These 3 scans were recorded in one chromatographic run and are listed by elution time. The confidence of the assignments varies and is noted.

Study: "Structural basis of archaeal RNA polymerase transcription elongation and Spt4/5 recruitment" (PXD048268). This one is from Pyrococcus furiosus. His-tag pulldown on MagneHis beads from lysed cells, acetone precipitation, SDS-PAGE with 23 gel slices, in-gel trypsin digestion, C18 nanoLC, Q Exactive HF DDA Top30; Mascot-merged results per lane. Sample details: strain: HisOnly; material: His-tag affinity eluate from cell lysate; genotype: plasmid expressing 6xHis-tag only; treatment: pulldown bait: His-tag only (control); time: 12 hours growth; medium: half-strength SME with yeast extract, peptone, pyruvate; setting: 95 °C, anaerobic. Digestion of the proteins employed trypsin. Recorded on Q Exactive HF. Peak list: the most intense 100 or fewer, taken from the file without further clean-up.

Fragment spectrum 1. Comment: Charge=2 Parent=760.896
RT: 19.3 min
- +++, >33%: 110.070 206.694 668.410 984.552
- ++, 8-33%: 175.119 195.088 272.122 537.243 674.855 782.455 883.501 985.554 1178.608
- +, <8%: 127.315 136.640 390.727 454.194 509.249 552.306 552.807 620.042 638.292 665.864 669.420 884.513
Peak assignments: [(110.07, "Imm-H"), (175.12, "y1+"), (195.09, "internal GH"), (272.12, "b3+"), (509.25, "a6+"), (537.24, "b6+"), (552.31, "y10-H2O++"), (552.81, "y10-H2O++ isotope"), (638.29, "b7+"), (665.86, "y13-H2O++"), (668.41, "y6+"), (669.42, "y6+ isotope"), (782.46, "y7+"), (883.50, "y8+"), (984.55, "y9+"), (985.55, "y9+ isotope")]
Likeliest peptide: GDVAGHTTNPPTVVR 99%
Share of listed intensity explained: 67%
Bond coverage: 6 of 14

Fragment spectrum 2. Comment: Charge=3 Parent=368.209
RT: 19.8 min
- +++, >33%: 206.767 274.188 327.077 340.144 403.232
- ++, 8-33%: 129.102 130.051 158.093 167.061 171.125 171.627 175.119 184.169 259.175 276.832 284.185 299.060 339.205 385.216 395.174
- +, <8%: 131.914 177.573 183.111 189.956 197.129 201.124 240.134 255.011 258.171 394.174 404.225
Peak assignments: [(158.09, "y1-NH3+"), (175.12, "y1+"), (240.13, "b2-H2O+"), (274.19, "y2+"), (339.21, "b3-H2O+"), (385.22, "y3-H2O+"), (403.23, "y3+")]
Likeliest peptide: EKVETLEVR 90%
Share of listed intensity explained: 29%
Bond coverage: 3 of 8

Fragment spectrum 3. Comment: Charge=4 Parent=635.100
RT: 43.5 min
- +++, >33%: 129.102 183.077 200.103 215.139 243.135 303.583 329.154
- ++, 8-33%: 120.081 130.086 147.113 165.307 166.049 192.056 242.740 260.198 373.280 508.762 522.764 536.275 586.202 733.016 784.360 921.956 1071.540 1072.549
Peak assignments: [(129.10, "y1-H2O+"), (130.09, "y1-NH3+"), (147.11, "y1+"), (183.08, "b2-NH3+"), (200.10, "b2+"), (260.20, "y2+"), (373.28, "y3+"), (536.28, "y9++"), (586.20, "internal PDDEE"), (1071.54, "y9+"), (1072.55, "y9+ isotope")]
Likeliest peptide: AQEILENIAKEVKPDDEEILLK 60%